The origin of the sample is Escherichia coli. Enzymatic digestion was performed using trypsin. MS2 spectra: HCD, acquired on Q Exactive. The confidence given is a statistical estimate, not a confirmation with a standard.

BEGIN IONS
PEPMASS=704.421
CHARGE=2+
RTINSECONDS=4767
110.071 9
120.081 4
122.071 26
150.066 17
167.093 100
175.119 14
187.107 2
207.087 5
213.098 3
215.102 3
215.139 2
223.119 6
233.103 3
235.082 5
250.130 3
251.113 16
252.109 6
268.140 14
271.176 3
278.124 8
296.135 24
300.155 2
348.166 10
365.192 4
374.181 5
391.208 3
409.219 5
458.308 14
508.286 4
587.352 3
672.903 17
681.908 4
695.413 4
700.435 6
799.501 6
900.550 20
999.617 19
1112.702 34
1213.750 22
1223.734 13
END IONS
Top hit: [+57.0215]-HTLVTVLEGLLR 0.70; alternatively H[+57.0215]TLVTVLEGLLR 0.20
Source protein: Valine--tRNA ligase (valS, Q8XCB3); Location: 737-748; Protein's organism: Escherichia coli
Annotated peaks, taking the likeliest candidate: y1+ 175.119; y4+ 458.308; y5+ 587.352; y6+ 700.435; y7+ 799.501; y8+ 900.550; y9+ 999.617; y10+ 1112.702; y11+ 1213.750; b2+ 296.135; b3+ 409.219; b4+ 508.286; y2-NH3+ 271.176; b2-H2O+ 278.124; b3-H2O+ 391.208; a1+ 167.093; a2+ 268.140; prec-H2O++ 695.413; internal TL 215.139; internal LEG 300.155; imm. H 110.071